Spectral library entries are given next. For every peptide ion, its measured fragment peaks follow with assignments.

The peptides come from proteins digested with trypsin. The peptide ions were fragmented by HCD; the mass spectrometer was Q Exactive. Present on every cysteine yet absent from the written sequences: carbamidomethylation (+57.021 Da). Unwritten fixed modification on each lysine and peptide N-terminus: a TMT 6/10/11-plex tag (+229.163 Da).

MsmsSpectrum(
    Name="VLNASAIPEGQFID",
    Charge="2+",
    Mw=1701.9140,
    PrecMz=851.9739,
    peaks=[(120.08, 0.23, "immonium F"), (136.08, 0.10), (169.06, 0.04), (186.09, 0.08, "internal-NA"), (199.11, 0.13, "internal-PE-CO"), (227.10, 0.33, "internal-PE"), (230.17, 0.22, "intact tag"), (233.13, 0.05), (233.17, 0.17), (284.13, 0.16, "internal-PEG"), (301.15, 0.19), (301.25, 0.07, "a1"), (329.24, 0.14, "b1"), (333.16, 0.10, "internal-GQF"), (348.72, 0.07), (376.28, 0.05), (384.19, 0.07), (412.19, 0.40, "internal-PEGQ"), (442.33, 0.11, "b2"), (528.34, 0.11), (531.26, 0.07), (556.37, 0.15, "b3"), (559.26, 0.04, "internal-PEGQF"), (594.34, 0.04), (627.41, 0.15, "b4"), (641.43, 0.05), (644.34, 0.08), (696.43, 0.07, "b5-H2O"), (697.42, 0.05, "b5-NH3"), (714.44, 0.44, "b5"), (757.48, 0.12, "a6"), (767.47, 0.19, "b6-H2O"), (785.48, 1.00, "b6"), (791.44, 0.05), (792.47, 0.05), (805.38, 0.05, "y7"), (870.56, 0.08), (897.55, 0.05), (898.56, 0.59, "b7"), (952.47, 0.05)]
)
How sure: 99%